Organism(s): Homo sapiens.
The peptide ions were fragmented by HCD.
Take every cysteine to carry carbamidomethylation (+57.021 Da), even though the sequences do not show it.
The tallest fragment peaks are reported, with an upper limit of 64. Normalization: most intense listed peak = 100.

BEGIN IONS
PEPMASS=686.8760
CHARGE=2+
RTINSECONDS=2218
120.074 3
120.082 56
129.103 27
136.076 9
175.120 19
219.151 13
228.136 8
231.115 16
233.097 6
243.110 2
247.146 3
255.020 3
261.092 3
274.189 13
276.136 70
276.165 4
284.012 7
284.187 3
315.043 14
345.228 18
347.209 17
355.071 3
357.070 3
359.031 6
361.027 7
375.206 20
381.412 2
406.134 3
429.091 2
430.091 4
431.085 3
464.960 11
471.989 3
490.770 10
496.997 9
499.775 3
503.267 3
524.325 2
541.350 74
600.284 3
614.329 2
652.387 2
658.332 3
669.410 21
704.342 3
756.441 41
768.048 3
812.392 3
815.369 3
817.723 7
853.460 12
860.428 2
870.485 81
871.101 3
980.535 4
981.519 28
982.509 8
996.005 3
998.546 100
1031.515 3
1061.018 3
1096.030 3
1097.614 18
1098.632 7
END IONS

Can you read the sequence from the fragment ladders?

The precursor at m/z 686.8760 with charge 2+ has a neutral mass of 1371.737 Da.

y series, C-terminal end first, starting from the mass of water plus a proton (19.018):
y1 175.120: +156.102 = R
y2 274.189: +99.069 = V
y3 345.228: +71.039 = A
y5 541.350: +196.122 = possibly P + V (order not shown)
y6 669.410: +128.060 = Q
y7 756.441: +87.031 = S
y8 870.485: +114.044 = N
y9 998.546: +128.061 = Q
y10 1097.614: +99.068 = V
From the final y ion to the whole peptide (MH+): 275.13 = possibly F + Q, or K + M(+15.99) (order not shown)

Reading the b ions from the N-terminus, with a proton (1.007) as the start:
b? 276.136: +275.129 = possibly F + Q, or K + M(+15.99) (order not shown)
b? 375.206: +99.070 = V
b? 503.267: +128.061 = Q
b? 704.342: +201.075 = possibly N + S (order not shown)

Combined: {275.129}VQNSQ{196.122}AVR. These steps give only the mass of each gap.

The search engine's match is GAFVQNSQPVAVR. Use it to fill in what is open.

The gap of 275.129 is GAF, calculated 275.127.
The gap of 196.122 is PV, calculated 196.121.
The whole peptide comes to 1371.726 Da, against 1371.737 measured.

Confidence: secure, 99%
Fragment assignments: immonium F at 120.082, y1 at 175.120, int(FV-CO) at 219.151, int(VQ) at 228.136, int(QN) at 243.110, int(FV) at 247.146, y2 at 274.189, b3 at 276.136, y3 at 345.228, a4 at 347.209, b4 at 375.206, y9-H2O^2+ at 490.770, y9^2+ at 499.775, b5 at 503.267, y5-NH3 at 524.325, y5 at 541.350, b6-NH3 at 600.284, y11-NH3^2+ at 614.329, y6-NH3 at 652.387, y6 at 669.410, b7 at 704.342, y7 at 756.441, b8-NH3 at 815.369, y8-NH3 at 853.460, y8 at 870.485, y9-H2O at 980.535, y9-NH3 at 981.519, y9 at 998.546, y10 at 1097.614